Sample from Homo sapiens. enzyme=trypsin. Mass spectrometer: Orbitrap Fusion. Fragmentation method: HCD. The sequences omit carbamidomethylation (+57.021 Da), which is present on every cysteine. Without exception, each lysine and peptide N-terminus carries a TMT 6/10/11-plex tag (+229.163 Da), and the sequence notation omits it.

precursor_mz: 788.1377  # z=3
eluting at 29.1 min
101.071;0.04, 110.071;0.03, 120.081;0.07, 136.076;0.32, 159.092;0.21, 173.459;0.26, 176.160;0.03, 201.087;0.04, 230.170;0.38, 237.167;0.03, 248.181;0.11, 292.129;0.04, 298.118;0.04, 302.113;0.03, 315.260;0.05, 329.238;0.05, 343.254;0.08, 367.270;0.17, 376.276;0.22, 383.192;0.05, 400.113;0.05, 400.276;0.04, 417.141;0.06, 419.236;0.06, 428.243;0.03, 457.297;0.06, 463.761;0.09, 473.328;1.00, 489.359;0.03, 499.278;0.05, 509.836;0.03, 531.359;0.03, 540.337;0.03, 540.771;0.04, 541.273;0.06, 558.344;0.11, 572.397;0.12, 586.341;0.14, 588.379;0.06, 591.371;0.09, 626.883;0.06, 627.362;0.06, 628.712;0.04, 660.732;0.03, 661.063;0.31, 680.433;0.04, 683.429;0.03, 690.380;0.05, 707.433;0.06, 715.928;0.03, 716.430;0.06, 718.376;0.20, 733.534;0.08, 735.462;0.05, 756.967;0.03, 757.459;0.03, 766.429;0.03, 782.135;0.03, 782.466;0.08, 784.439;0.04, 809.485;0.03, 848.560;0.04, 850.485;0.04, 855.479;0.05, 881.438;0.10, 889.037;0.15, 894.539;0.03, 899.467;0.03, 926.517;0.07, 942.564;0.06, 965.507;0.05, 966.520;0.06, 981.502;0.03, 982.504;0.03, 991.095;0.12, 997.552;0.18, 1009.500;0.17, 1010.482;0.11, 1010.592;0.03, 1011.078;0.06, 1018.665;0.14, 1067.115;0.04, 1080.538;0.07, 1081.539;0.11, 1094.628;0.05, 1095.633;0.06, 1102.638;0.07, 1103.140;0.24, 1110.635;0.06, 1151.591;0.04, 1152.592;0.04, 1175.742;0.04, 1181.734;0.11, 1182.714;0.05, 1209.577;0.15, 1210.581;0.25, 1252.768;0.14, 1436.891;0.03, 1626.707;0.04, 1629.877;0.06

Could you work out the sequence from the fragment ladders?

Precursor (3+) at m/z 788.1377: neutral mass 2361.391 Da.

y ladder (C-terminus first), start = water + proton (19.018):
y1 376.276: +357.258 = K(+229.16)
y2 733.534: +357.258 = K(+229.16)
y3 848.560: +115.026 = D
y5 1018.665: +170.105 = a mass that would fit A + V, or G + L/I
y6 1181.734: +163.069 = Y
y7 1252.768: +71.034 = A
y9 1436.891: +184.123 = a mass that would fit A + L/I
Step from the last y ion to MH+: 925.51 = a gap that this step does not resolve

Series: b; read from: N-terminus; start: a proton (1.007):
b1 343.254: +342.247 = L/I with the terminal +229.16
b2 457.297: +114.043 = N
b3 586.341: +129.044 = E
b5 784.439: +198.098 = a mass that would fit P + T
b6 855.479: +71.040 = A
b7 926.517: +71.038 = A
b8 997.552: +71.035 = A
b9 1110.635: +113.083 = L/I
b ion 1629.877: +519.242 = a gap that this step does not resolve
The gap from the last b ion to the whole peptide (MH+, less water) is 714.51, which corresponds to possibly K(+229.16) + K(+229.16)

Result: LNE[198.098 Da]AAALAY[170.105 Da]DKK, incomplete where a mass is shown. L = Leu or Ile.

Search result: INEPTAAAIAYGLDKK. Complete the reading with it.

198.098 Da is PT, whose residues add up to 198.100.
170.105 Da is GL, whose residues add up to 170.106.
Whole peptide: calculated 2361.388 Da, measured 2361.391.

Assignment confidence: 99%
Fragment ions:
* 376.28 = y1
* 733.53 = y2
* 367.27 = y2^2+
* 848.56 = y3
* 1018.67 = y5
* 509.84 = y5^2+
* 1181.73 = y6
* 591.37 = y6^2+
* 1252.77 = y7
* 626.88 = y7^2+
* 683.43 = y8^2+
* 1436.89 = y9
* 889.04 = y13^2+
* 343.25 = b1
* 457.30 = b2
* 586.34 = b3
* 784.44 = b5
* 855.48 = b6
* 926.52 = b7
* 997.55 = b8
* 1110.64 = b9
* 1629.88 = b14
* 766.43 = b5-H2O
* 315.26 = a1
* 558.34 = a3
* 782.14 = prec-H2O^3+
* 782.47 = prec-NH3^3+
* 292.13 = int AYG
* 136.08 = imm Y
* 230.17 = tag ion